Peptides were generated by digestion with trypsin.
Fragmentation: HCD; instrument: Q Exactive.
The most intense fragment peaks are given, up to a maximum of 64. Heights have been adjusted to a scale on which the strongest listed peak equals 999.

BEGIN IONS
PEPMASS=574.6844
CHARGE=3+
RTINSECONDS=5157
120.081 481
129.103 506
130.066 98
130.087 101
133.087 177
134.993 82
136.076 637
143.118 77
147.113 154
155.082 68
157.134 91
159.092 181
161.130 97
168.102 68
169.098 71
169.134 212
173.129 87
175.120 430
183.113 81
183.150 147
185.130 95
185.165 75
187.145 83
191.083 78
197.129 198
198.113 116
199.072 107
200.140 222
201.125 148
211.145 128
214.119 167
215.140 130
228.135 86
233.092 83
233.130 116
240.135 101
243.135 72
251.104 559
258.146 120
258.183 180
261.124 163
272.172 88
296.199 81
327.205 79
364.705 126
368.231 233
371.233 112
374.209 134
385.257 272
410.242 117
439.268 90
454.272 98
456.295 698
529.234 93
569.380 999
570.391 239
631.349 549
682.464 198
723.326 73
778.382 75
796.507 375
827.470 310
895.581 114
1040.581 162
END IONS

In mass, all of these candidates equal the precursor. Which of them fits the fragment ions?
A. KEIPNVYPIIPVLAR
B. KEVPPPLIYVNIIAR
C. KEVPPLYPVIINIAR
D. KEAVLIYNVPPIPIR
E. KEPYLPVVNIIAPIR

Which one? E, KEPYLPVVNIIAPIR. Matched b and y ions stand at 3 for A, 3 for B, 5 for C, 3 for D and 12 for E.

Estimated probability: 99%
Marked peaks: 136.076 = imm(Y), 157.134 = internal IA-CO, 169.098 = b3-H2O^2, 169.134 = internal PV-CO, 175.120 = y1, 183.150 = internal LP-CO, 185.130 = internal IA, 197.129 = internal PV, 200.140 = internal NI-CO, 211.145 = internal LP, 214.119 = internal VN, 228.135 = internal NI, 233.130 = internal PY-CO, 240.135 = b2-H2O, 258.146 = b2, 261.124 = internal PY, 296.199 = internal PVV, 327.205 = a3, 364.705 = b6^2, 368.231 = y3-NH3, 374.209 = internal PYL, 385.257 = y3, 410.242 = internal PVVN, 439.268 = y4-NH3, 456.295 = y4, 569.380 = y5, 631.349 = b5, 682.464 = y6, 796.507 = y7, 827.470 = b7, 895.581 = y8, 1040.581 = b9